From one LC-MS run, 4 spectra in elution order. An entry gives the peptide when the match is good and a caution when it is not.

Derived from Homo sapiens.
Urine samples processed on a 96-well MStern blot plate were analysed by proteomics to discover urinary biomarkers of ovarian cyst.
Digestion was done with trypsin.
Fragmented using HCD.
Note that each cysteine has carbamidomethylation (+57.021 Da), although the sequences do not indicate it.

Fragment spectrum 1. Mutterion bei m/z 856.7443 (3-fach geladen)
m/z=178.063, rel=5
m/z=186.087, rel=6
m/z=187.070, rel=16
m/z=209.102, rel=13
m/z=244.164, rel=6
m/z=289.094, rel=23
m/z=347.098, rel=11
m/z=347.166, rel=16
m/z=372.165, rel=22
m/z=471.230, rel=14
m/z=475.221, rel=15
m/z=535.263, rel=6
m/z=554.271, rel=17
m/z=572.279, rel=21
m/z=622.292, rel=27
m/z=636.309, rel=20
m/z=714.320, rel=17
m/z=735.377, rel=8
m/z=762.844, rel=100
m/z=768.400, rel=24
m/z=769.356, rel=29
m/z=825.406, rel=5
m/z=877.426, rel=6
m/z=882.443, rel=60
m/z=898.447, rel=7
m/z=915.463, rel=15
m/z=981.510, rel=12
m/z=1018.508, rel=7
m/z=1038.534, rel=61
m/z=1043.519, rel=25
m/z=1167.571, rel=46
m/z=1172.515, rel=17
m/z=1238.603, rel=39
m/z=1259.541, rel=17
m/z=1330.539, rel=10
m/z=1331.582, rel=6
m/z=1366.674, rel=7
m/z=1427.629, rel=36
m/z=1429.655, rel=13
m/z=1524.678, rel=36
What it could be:
#1 AHYVTPVFQPPASGGCYVTSLCR as its M+1 isotope, probability 0.90
Theoretical neutral mass: 2566.2097 Da
Share of listed intensity explained: 49%
Observed mass: 2567.211 Da (M+1 peak)
Peak identities: 535.263 = y4 | 636.309 = y5 | 735.377 = y6 | 898.447 = y7 | 1172.515 = y10 | 1259.541 = y11 | 1427.629 = y13 | 714.320 = y13^2 | 1524.678 = y14 | 762.844 = y14^2 | 209.102 = b2 | 372.165 = b3 | 471.230 = b4 | 572.279 = b5 | 768.400 = b7 | 915.463 = b8 | 1043.519 = b9 | 554.271 = b5-H2O

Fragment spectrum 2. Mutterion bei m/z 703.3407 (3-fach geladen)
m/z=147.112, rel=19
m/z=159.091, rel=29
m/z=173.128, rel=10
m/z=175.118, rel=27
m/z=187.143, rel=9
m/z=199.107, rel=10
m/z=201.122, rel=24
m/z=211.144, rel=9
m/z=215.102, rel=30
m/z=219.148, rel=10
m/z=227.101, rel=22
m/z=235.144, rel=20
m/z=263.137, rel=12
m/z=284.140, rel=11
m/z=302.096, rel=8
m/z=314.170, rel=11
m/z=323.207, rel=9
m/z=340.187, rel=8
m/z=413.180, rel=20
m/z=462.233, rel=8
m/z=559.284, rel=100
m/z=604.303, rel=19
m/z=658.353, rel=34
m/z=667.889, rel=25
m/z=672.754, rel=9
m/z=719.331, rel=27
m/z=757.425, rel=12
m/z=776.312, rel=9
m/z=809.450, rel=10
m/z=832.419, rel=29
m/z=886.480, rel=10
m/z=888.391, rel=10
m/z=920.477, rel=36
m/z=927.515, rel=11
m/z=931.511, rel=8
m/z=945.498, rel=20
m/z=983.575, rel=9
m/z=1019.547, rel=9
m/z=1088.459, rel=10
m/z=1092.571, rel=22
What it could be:
#1 LGQSLDCNAEVYVVPWEK as its M+1 isotope, probability 0.50
#2 LGQSLDCN[+0.9840]AEVYVVPWEK, probability 0.25
#3 LGQ[+0.9840]SLDCNAEVYVVPWEK, probability 0.10
Observed mass: 2107.000 Da (M+1 peak)
Peak identities (top candidate): 147.112 = y1 | 462.233 = y3 | 559.284 = y4 | 658.353 = y5 | 757.425 = y6 | 920.477 = y7 | 1019.547 = y8 | 888.391 = b8 | 1088.459 = b10 | 413.180 = int. PWE | 159.091 = immonium W

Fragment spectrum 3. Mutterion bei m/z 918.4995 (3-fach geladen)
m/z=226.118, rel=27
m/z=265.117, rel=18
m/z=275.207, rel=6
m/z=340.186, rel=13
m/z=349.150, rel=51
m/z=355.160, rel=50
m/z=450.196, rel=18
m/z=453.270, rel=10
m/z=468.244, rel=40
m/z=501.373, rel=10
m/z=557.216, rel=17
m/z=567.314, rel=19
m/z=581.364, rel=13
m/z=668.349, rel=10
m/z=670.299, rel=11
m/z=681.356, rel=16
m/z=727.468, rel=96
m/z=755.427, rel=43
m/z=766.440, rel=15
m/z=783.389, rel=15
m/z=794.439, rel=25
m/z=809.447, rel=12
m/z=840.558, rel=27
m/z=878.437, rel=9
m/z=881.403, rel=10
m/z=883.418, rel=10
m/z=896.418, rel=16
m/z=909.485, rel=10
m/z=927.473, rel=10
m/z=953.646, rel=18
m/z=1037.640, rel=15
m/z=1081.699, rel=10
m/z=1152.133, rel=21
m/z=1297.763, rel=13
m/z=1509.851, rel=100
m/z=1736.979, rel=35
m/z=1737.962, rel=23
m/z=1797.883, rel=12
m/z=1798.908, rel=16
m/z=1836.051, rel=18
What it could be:
#1 NAYTPQEIVGGIPDSEQLLPELLKK as its M+1 isotope, probability 0.90
Theoretical neutral mass: 2751.4695 Da
Share of listed intensity explained: 75%
Observed mass: 2752.477 Da (M+1 peak)
Peak identities: 275.207 = y2 | 501.373 = y4 | 727.468 = y6 | 840.558 = y7 | 953.646 = y8 | 1081.699 = y9 | 1297.763 = y11 | 1509.851 = y13 | 755.427 = y13^2 | 1736.979 = y16 | 1836.051 = y17 | 1152.133 = y21^2 | 349.150 = b3 | 450.196 = b4 | 226.118 = int. PQ | 265.117 = int. YT | 340.186 = int. LPE | 355.160 = int. PQE | 453.270 = int. LLPE | 468.244 = int. PQEI | 557.216 = int. PDSEQ | 567.314 = int. PQEIV | 581.364 = int. PELLK | 670.299 = int. PDSEQL

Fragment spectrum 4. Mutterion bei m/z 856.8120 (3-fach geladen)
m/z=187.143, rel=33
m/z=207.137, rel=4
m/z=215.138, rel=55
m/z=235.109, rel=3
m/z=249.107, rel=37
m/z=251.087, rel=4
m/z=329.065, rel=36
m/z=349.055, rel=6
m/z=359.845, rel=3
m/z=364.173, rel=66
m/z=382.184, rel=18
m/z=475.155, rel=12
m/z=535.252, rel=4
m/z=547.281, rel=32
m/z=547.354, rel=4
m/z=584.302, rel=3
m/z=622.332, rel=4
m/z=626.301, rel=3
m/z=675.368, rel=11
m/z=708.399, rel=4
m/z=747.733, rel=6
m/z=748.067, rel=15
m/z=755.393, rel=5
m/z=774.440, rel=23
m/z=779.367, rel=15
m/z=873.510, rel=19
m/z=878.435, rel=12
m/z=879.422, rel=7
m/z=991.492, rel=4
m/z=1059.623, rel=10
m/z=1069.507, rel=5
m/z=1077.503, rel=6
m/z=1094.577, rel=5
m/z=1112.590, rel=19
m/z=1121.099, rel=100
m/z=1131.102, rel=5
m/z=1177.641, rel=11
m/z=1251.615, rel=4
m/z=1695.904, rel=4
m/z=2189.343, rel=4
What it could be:
#1 TLIPSTFFRDFAISVVVKPSSTR, probability 0.90
Theoretical neutral mass: 2567.4112 Da
Share of listed intensity explained: 53%
Observed mass: 2567.414 Da
Peak identities: 547.281 = y5 | 675.368 = y6 | 774.440 = y7 | 873.510 = y8 | 1121.099 = y20^2 | 747.733 = y20^3 | 1177.641 = y21^2 | 215.138 = b2 | 1695.904 = b15 | 1112.590 = y20-NH3^2 | 187.143 = a2 | 748.067 = y20^3 iso1